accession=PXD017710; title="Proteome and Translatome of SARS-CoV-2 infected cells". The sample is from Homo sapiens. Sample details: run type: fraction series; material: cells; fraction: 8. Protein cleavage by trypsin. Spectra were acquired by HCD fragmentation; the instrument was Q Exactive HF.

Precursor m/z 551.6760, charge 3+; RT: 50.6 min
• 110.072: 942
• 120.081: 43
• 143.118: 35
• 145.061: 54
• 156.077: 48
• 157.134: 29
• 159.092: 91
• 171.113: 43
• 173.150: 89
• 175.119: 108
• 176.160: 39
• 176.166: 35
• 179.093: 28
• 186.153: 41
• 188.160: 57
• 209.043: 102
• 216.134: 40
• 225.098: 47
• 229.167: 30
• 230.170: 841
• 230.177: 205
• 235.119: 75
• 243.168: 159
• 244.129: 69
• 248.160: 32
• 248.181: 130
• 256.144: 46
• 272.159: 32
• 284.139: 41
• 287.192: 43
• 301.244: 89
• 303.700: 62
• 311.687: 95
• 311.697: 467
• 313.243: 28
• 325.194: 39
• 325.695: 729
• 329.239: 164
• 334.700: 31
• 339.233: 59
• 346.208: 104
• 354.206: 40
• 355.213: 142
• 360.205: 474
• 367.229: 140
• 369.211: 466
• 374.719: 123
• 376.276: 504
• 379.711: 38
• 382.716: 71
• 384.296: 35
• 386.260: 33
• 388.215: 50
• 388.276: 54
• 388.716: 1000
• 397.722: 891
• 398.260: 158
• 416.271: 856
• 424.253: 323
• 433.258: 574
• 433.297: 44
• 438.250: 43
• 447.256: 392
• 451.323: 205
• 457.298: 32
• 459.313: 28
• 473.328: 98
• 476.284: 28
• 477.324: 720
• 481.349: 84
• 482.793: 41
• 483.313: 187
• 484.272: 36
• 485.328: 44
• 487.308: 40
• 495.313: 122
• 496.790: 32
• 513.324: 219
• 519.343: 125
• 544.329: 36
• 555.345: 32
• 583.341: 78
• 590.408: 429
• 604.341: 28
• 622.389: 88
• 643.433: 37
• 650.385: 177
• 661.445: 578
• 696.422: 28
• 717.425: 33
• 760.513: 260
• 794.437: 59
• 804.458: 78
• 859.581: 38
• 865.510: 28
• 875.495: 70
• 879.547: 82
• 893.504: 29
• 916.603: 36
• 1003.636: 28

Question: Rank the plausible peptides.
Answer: (tmt)-VSPHSGVVALTK(tmt)
Confidence in the match: firm

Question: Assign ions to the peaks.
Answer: 388.716 [b6-H2O^2+], 110.072 [imm H], 397.722 [b6^2+], 416.271 [b2], 230.170 [intact tag], 325.695 [b4^2+], 477.324 [y2], 661.445 [y4], 376.276 [y1], 360.205 [b5-H2O^2+], 369.211 [b5^2+], 590.408 [y3], 447.256 [b7^2+], 760.513 [y5], 513.324 [b3], 650.385 [b4], 329.239 [b1], 398.260 [b2-H2O], 495.313 [b3-H2O], 301.244 [a1], 622.389 [a4], 235.119 [int. PH], 875.495 [b7-H2O], 244.129 [int. SGV], 794.437 [b6], 388.276 [a2], 145.061 [int. SG], 225.098 [int. HS], 485.328 [a3], 171.113 [int. VA], 287.192 [y3-NH3^2+], 438.250 [b7-H2O^2+], 859.581 [y6], 643.433 [y4-H2O], 916.603 [y7], 143.118 [int. VA-CO], 496.790 [b8^2+], 893.504 [b7], 459.313 [y2-H2O], 865.510 [a7], 1003.636 [y8]